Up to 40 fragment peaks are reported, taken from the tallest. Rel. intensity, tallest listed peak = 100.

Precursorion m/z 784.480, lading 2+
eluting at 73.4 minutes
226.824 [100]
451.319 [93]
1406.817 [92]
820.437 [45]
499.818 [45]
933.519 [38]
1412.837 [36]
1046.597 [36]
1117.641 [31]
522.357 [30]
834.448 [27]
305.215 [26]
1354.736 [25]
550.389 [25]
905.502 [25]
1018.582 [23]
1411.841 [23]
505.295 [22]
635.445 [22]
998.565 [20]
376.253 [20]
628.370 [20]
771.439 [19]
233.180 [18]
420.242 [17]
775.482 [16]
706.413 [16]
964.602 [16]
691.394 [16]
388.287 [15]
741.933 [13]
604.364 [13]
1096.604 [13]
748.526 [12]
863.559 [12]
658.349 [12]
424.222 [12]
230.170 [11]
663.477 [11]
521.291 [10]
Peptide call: (tmtpro)-DTLAEALVK(tmtpro), good
Explained intensity: 29%
Backbone bonds with an ion: 7 of 8
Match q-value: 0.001
Protein match: Adventurous gliding motility protein S (aglS, Q6MPL2)
Measured neutral mass: 1566.945 Da
Residues whose order the peaks leave open: L3-A4
Identified fragments: 305.215 = cleaved tag; 420.242 = b1; 451.319 = y1; 521.291 = b2; 550.389 = y2; 663.477 = y3; 775.482 = parent-18(2+); 834.448 = b5; 863.559 = y5; 905.502 = b6; 1018.582 = b7; 1117.641 = b8
Probably mixed in: (tmtpro)-AEVSELLAK(tmtpro) (2+, m/z 784.48): 505.295 = b2; 522.357 = y2; 604.364 = b3; 635.445 = y3; 691.394 = b4; 748.526 = y4; 820.437 = b5; 933.519 = b6; 964.602 = y6

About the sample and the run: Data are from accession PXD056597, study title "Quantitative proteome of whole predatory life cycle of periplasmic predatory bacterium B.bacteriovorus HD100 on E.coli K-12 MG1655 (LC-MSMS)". The analysed material came from Bdellovibrio bacteriovorus HD100. The sample: strain: HD100 and K-12 MG1655; material: cell pellet; genotype: wild type; medium: Ca/HEPES buffer. Enzyme: trypsin. The measurements were made on Orbitrap Fusion Lumos.